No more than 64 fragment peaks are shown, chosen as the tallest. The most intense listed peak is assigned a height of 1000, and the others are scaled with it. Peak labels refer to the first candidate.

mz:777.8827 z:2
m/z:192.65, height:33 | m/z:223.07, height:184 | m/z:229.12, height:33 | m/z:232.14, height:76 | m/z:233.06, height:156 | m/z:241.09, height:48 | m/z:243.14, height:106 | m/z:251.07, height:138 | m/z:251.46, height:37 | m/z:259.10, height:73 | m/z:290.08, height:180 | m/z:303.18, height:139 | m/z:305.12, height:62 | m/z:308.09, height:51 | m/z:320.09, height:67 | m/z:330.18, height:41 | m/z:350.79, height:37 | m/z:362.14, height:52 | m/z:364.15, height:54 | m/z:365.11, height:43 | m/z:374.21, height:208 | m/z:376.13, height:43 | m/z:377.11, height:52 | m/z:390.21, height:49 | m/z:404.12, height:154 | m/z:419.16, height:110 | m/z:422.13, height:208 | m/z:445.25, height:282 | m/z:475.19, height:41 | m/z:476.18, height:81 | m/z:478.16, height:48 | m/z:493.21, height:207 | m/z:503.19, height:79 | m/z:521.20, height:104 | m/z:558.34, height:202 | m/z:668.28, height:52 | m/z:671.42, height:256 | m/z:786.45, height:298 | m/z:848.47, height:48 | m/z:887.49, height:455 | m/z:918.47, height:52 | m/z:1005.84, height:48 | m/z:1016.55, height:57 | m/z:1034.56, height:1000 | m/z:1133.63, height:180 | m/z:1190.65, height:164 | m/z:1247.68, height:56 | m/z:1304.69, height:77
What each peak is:
232.14  y2
303.18  y3
374.21  y4
445.25  y5
558.34  y6
671.42  y7
786.45  y8
887.49  y9
1034.56  y10
1133.63  y11
1190.65  y12
1247.68  y13
1304.69  y14
251.07  b2
308.09  b3
365.11  b4
422.13  b5
521.20  b6
668.28  b7
1016.55  y10-H2O
233.06  b2-H2O
290.08  b3-H2O
404.12  b5-H2O
503.19  b6-H2O
223.07  a2
493.21  a6
229.12  internal DI
259.10  internal SGGG
364.15  internal FTD
Proposed sequence: M(diox)SGGGVFTDILAAAGR
Match confidence: fairly high, 90%
Runners-up: n/a
Modifications: dioxidation on M1
Formula: C65H107N19O23S
Calculated monoisotopic mass: 1553.7508 Da
Precursor error: +0.0 ppm
Share of listed intensity explained: 83%
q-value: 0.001
Protein match: Bacteriochlorophyll c-binding protein (csmA, P0A314)
Location: 1-16
Observed mass: 1553.751 Da
Residues whose order the peaks leave open: M1-S2, G15-R16

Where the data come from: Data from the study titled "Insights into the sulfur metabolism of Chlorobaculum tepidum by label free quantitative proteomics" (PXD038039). The sample was taken from Chlorobaculum tepidum TLS. The sample: material: extracellular sulfur globules; time: 20 hours post incubation. Digestion protease: trypsin. Fragmentation was done with HCD.